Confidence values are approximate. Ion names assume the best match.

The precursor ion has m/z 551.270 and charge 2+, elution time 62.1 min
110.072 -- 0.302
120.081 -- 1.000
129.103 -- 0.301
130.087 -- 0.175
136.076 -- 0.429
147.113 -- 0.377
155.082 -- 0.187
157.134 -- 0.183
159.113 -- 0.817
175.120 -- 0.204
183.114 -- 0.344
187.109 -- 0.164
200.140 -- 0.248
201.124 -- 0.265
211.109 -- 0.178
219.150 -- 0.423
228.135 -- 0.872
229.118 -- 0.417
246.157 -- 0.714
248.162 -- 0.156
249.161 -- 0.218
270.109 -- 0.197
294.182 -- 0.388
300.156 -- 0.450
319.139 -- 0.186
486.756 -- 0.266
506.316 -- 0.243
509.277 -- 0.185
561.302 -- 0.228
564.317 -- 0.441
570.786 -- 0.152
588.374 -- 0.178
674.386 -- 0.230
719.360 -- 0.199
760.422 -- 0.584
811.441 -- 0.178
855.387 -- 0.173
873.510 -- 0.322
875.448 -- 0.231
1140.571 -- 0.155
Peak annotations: 120.081 -> imm(F), 129.103 -> y1-H2O, 130.087 -> y1-NH3, 147.113 -> y1, 219.150 -> a2, 270.109 -> y4-NH3++, 294.182 -> y2, 300.156 -> internal DAI, 855.387 -> y7
Suggested sequence: VFDAIM(+15.99)N(+0.98)FK (0.50) or none of these (0.50)
Observed mass: 1100.525 Da

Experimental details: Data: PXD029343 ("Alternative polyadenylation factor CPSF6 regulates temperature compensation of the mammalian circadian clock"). Taxon: Homo sapiens. Conditions of this sample: strain: U-2 OS; material: cells. Enzymatic digestion was performed using trypsin. Recorded with HCD fragmentation (instrument: Q Exactive HF).